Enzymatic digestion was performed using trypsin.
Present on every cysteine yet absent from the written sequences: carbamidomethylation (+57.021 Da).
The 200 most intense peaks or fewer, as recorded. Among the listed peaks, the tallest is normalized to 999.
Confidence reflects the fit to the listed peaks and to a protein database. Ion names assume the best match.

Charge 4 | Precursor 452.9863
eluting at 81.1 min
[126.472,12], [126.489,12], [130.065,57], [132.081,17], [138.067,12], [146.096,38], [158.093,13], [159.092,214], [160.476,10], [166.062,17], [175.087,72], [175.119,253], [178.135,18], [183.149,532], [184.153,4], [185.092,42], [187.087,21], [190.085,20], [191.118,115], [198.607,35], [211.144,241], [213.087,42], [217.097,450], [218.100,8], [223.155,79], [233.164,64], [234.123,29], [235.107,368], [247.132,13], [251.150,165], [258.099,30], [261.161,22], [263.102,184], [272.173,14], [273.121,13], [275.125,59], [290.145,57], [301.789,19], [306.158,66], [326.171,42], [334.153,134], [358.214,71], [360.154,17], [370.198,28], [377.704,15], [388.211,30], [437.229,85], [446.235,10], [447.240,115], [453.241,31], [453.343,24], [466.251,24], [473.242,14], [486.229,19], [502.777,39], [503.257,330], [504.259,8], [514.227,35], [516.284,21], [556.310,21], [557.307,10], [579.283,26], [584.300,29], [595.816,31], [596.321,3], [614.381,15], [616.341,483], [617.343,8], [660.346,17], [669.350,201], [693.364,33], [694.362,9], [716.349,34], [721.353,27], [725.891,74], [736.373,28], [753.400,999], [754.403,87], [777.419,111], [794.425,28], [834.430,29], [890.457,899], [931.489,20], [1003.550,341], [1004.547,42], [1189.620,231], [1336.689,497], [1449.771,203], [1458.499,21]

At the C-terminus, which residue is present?
Arginine, written R.

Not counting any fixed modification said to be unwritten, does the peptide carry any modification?
No, none.

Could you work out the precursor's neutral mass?
1807.916 Da. Working: subtract the proton mass 1.00728 from the m/z, then multiply by 4.

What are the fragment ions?
175.119 → y1 +R
290.145 → y2 +D
503.257 → y4 +NV
616.341 → y5 +I
753.400 → y6 +H
890.457 → y7 +H
1003.550 → y8 +L
1189.620 → y9 +W
1336.689 → y10 +F
446.235 → y10+++
1449.771 → y11 +L
516.284 → y12+++ +P
263.102 → b2 +FD
360.154 → b3 +P
473.242 → b4 +L
158.093 → y1-NH3
273.121 → y2-NH3
486.229 → y4-NH3
736.373 → y6-NH3
235.107 → a2
183.149 → internal PL-CO
185.092 → internal DP-CO
211.144 → internal PL
213.087 → internal DP
223.155 → internal LH-CO
233.164 → internal LF-CO
247.132 → internal HH-CO
251.150 → internal LH
261.161 → internal LF
275.125 → internal HH
306.158 → internal FW-CO
326.171 → internal DPL
334.153 → internal FW
358.214 → internal PLF
388.211 → internal LHH
437.229 → internal WLH
447.240 → internal LFW
584.300 → internal FWLH
159.092 → imm W
184.153 → internal PL-CO isotope
504.259 → y4 isotope
617.343 → y5 isotope
754.403 → y6 isotope
1004.547 → y8 isotope

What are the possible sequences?
  FDPLFWLHHINVDR (prob. 0.99)

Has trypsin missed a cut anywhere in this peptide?
No missed sites.

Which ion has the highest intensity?
The identity of the m/z 753.400 peak is y6: the last 6 residues (HINVDR), charge 1+.

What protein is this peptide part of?
tyrosinase (SMACR_01459, A0A8S8ZTB1), residues 372 to 385.

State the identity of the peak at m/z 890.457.
The signal at m/z 890.457 corresponds to y7, namely the last 7 residues (HHINVDR), charge 1+.